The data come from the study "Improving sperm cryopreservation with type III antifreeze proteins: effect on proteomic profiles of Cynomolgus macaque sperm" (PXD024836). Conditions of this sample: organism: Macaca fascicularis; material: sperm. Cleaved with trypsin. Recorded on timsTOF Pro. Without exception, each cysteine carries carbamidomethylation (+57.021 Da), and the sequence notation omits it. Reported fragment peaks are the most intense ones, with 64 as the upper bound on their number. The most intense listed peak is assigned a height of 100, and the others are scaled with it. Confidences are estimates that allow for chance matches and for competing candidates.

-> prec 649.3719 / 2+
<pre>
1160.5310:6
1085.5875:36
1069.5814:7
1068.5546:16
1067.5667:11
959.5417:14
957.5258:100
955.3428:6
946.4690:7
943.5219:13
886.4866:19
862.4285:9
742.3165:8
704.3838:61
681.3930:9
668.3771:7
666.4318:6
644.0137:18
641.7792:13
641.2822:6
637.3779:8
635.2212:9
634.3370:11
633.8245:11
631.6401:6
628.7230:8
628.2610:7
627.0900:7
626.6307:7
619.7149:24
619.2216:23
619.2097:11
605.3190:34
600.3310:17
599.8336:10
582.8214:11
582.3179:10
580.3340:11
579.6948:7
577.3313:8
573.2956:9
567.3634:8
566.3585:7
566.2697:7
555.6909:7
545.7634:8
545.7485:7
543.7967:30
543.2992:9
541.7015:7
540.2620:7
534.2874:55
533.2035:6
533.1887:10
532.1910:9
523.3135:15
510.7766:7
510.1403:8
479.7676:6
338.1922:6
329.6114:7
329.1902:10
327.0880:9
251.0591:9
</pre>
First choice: VLQAT[Dehydrated]VVAVGSGSK [strong, 90%]
Formula: C57H100N16O18; Precursor error: -8.4 ppm; Matched intensity: 41%; Measured neutral mass: 1296.729 Da; Residues the ladder does not order: T5-V6, V9-K14
Peaks accounted for: y6 = 534.29 | y12++ = 543.30 | b6-NH3 = 577.33 | y13++ = 599.83 | y7 = 605.32 | y8 = 704.38 | y10 = 886.49 | y11 = 957.53 | y12-H2O = 1067.57 | y12-NH3 = 1068.55 | y12 = 1085.59